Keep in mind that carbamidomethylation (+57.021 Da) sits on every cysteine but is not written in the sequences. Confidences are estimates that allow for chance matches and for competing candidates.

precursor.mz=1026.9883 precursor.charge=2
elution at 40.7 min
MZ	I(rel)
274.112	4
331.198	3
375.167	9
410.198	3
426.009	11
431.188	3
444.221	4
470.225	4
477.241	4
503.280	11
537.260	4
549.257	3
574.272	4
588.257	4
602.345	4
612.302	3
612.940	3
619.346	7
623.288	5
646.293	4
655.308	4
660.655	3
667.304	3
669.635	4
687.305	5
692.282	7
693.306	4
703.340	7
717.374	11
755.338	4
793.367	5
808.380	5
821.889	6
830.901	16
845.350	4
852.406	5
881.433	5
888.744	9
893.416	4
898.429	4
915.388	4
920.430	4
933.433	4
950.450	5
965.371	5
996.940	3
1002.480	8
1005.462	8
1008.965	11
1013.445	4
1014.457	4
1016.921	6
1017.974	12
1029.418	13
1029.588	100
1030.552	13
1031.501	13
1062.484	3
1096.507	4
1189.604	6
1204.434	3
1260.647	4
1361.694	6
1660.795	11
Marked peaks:
| m/z | ion |
|---|---|
| 503.280 | y4 |
| 602.345 | y5 +V |
| 717.374 | y6 +D |
| 1189.604 | y11 |
| 1260.647 | y12 +A |
| 1361.694 | y13 +T |
| 1660.795 | y16 +PSD |
| 830.901 | y16(2+) |
| 881.433 | y17(2+) +T |
| 692.282 | b7 |
| 821.889 | y16-H2O(2+) |
| 375.167 | b4-H2O |
| 1017.974 | precursor-H2O(2+) |
Match: FGSTPSDTAGSNTIDVELNK
Posterior probability: 0.90
Modifications: none
Formula: C86H137N23O35
Intensity explained: 23%

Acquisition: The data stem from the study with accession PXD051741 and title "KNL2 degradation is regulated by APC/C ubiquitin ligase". Organism of origin: Arabidopsis thaliana. Proteolytic enzyme: trypsin. Tandem mass spectra were obtained on maXis.